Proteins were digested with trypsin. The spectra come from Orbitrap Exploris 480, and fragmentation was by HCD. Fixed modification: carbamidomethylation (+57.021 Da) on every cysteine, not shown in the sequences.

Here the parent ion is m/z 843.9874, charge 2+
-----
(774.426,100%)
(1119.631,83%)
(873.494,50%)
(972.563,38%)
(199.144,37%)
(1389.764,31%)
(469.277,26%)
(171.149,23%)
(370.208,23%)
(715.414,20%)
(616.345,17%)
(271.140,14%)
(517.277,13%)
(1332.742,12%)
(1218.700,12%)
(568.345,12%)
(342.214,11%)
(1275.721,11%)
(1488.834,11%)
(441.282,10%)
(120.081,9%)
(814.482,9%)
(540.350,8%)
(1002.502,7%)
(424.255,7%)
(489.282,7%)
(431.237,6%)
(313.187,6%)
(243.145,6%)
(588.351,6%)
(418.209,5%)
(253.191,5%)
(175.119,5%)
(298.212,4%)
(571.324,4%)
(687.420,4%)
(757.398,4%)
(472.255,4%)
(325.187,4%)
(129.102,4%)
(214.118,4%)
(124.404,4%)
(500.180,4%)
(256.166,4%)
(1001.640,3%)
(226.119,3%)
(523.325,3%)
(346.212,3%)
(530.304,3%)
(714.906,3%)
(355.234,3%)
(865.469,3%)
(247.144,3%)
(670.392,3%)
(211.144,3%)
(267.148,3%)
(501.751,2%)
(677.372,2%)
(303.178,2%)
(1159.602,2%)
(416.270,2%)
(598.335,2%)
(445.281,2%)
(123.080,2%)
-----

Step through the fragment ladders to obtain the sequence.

From precursor m/z 843.9874 and charge 2+, the neutral mass comes to 1685.960 Da.

Here is the y series, read from the C-terminus and starting from water plus a proton (19.018):
y1 175.119: +156.101 = R
y2 303.178: +128.059 = Q
y3 431.237: +128.059 = Q
y4 530.304: +99.067 = V
y5 677.372: +147.068 = F
y6 774.426: +97.054 = P
y7 873.494: +99.068 = V
y8 972.563: +99.069 = V
y9 1119.631: +147.068 = F
y10 1218.700: +99.069 = V
y11 1275.721: +57.021 = G
y12 1332.742: +57.021 = G
y13 1389.764: +57.022 = G
y14 1488.834: +99.070 = V
From the last y ion to the intact peptide (MH+): 198.13 = maybe V + V

b series, read from the N-terminus, beginning at a proton (1.007):
b2 199.144: +198.137 = maybe V + V
b3 298.212: +99.068 = V
b4 355.234: +57.022 = G
b 469.277: +114.043 = maybe N, or G + G
b 568.345: +99.068 = V
b 715.414: +147.069 = F
b 814.482: +99.068 = V

Putting the steps together: (198.137 Da)VGGGVFVVPFVQQR. This is not a full sequence.

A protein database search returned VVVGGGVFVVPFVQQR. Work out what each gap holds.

198.137: VV, 198.137 by calculation
Calculated mass 1685.962 Da; observed 1685.960 Da.

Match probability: 99%
Ion assignments:
| m/z | ion |
|---|---|
| 774.426 | y6 |
| 1119.631 | y9 |
| 873.494 | y7 |
| 972.563 | y8 |
| 199.144 | b2 |
| 1389.764 | y13 |
| 469.277 | b6 |
| 171.149 | a2 |
| 715.414 | b8 |
| 271.140 | internal-VGGG |
| 1332.742 | y12 |
| 1218.700 | y10 |
| 568.345 | b7 |
| 1275.721 | y11 |
| 1488.834 | y14 |
| 441.282 | a6 |
| 120.081 | immonium F |
| 814.482 | b9 |
| 540.350 | a7 |
| 431.237 | y3 |
| 313.187 | internal-VVGG |
| 175.119 | y1 |
| 298.212 | b3 |
| 687.420 | a8 |
| 757.398 | y6-NH3 |
| 472.255 | internal-PFVQ |
| 214.118 | internal-VGG |
| 256.166 | internal-VVG |
| 346.212 | internal-VFV |
| 530.304 | y4 |
| 355.234 | b4 |
| 247.144 | internal-VF |
| 677.372 | y5 |
| 303.178 | y2 |
| 445.281 | internal-VFVV |